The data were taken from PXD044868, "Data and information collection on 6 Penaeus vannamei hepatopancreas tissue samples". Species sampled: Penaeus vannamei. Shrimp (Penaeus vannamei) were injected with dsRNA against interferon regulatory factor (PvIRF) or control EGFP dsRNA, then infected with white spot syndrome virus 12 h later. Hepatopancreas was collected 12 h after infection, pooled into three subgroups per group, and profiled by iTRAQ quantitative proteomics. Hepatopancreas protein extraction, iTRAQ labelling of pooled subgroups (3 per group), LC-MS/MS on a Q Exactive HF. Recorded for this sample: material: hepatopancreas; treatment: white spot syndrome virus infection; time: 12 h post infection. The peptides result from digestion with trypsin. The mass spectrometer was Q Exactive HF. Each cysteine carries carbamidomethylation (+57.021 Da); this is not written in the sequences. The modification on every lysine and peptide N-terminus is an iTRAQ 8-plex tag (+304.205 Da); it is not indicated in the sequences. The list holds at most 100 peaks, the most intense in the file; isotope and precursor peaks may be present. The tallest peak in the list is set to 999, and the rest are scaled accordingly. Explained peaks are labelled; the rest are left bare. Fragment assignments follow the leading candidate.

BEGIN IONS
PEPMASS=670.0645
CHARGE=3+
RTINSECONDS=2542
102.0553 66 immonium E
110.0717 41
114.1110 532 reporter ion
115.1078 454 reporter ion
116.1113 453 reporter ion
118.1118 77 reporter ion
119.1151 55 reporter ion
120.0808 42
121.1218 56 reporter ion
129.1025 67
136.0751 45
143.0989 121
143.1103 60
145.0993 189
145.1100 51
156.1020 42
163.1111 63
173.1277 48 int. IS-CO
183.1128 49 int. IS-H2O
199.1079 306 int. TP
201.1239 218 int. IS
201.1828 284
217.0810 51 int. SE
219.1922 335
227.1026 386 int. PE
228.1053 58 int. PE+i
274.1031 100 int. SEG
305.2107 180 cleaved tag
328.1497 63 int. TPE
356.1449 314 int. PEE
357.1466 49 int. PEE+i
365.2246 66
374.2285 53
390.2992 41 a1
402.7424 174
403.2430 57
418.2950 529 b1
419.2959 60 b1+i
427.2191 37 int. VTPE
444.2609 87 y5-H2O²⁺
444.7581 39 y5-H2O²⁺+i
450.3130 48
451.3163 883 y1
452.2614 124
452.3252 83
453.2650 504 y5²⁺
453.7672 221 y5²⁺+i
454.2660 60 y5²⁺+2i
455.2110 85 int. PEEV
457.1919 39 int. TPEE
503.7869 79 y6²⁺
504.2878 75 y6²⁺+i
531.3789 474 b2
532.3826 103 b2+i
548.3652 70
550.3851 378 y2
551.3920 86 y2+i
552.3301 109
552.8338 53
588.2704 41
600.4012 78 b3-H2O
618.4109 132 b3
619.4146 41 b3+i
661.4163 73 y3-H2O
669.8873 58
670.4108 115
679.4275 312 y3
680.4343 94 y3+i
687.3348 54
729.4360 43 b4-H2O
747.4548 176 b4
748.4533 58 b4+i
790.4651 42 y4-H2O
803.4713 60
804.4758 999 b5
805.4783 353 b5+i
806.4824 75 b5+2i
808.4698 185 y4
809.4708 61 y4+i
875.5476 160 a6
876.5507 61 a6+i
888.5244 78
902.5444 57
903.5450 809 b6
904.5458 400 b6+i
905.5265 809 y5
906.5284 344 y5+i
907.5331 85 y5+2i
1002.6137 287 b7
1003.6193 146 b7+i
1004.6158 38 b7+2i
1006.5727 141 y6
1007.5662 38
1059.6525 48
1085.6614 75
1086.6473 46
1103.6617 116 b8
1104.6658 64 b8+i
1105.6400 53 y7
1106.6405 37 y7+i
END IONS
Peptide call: LISEGVVTPEEVK
Confidence: 99%
Calculated monoisotopic mass: 2007.1713 Da
Precursor mass error: +0.2 ppm
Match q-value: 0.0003
From protein: oxoglutarate dehydrogenase (succinyl-transferring) (C7M84_000101, A0A3R7MFH7)
Taxon: Penaeus vannamei
Neutral mass: 2007.172 Da